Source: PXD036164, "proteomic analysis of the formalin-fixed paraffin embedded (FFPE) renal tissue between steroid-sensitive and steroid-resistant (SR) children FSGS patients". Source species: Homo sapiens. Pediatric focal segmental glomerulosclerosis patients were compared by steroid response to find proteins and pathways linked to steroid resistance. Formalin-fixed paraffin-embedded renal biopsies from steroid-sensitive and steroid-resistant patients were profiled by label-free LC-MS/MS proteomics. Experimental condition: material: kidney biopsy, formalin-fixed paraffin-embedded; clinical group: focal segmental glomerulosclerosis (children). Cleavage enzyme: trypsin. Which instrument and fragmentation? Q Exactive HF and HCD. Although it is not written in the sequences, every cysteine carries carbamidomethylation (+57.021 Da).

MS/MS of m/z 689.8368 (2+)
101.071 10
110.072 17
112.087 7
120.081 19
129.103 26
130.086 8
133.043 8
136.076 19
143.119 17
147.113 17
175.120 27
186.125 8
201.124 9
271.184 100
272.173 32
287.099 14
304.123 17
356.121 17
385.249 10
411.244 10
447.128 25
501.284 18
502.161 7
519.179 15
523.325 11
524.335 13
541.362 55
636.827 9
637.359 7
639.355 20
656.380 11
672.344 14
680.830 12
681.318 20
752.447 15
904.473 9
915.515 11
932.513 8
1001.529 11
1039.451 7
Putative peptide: (fo)-SGNCYLDIRPR (high)
Modified residues: formylation on the N-terminus | Elemental formula: C57H91N19O19S | Mass error: +9.5 ppm | Intensity explained: 44% | Bond coverage: 6 of 10 | Species: Homo sapiens | Measured neutral mass: 1377.659 Da | Order taken from the database: S1-N3, Y5-L6, I8-R9
Annotated peaks: 112.087: imm R-NH3 | 133.043: imm C(cam) | 136.076: imm Y | 175.120: y1 | 272.173: y2 | 287.099: b3 | 411.244: y3-NH3 | 447.128: b4 | 524.335: y4-NH3 | 541.362: y4 | 639.355: y5-NH3 | 656.380: y5 | 680.830: precursor-H2O++ | 681.318: precursor-NH3++ | 752.447: y6-NH3 | 915.515: y7-NH3 | 932.513: y7